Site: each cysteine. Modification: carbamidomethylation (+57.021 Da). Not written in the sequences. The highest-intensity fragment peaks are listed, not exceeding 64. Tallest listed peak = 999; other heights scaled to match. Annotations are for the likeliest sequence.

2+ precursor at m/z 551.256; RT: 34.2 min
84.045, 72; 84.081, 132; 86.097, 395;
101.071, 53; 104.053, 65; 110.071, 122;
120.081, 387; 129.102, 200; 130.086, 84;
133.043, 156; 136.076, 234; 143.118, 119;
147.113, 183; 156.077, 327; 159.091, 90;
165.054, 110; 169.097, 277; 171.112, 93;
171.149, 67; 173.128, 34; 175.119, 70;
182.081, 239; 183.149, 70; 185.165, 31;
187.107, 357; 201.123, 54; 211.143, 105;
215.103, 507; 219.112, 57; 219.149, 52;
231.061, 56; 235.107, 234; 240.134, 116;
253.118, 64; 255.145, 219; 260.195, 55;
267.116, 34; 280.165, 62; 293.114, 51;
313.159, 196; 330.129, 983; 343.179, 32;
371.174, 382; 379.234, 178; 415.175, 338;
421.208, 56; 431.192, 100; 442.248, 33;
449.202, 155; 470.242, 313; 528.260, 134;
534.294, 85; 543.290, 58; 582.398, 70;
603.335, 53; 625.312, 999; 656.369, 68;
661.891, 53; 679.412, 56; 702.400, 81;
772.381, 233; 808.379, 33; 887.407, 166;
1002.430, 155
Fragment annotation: 86.097 Imm-L/I, 110.071 Imm-H, 120.081 Imm-F, 133.043 Imm-C(cam), 156.077 y1, 183.149 internal PL-28, 187.107 a2, 211.143 internal PL, 215.103 b2, 231.061 internal DD, 255.145 y2, 313.159 y5^2, 330.129 b3, 371.174 internal PLC, 415.175 y3, 470.242 internal PLCV, 528.260 y4, 625.312 y5, 772.381 y6, 887.407 y7, 1002.430 y8
Best candidate: VDDFPLCVH [0.99]
Mods: only the fixed ones; Molecular formula: C49H72N12O15S; Explained intensity: 62%; Bond coverage: 8 of 8; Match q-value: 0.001; Residues whose order the peaks leave open: none

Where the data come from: Source species: Nezara viridula. Recorded for this sample: material: salivary glands; sex and stage: mature female; extract: soluble protein extract, trypsin digest. Protein digestion was performed with trypsin. Source instrument: Q Exactive Plus.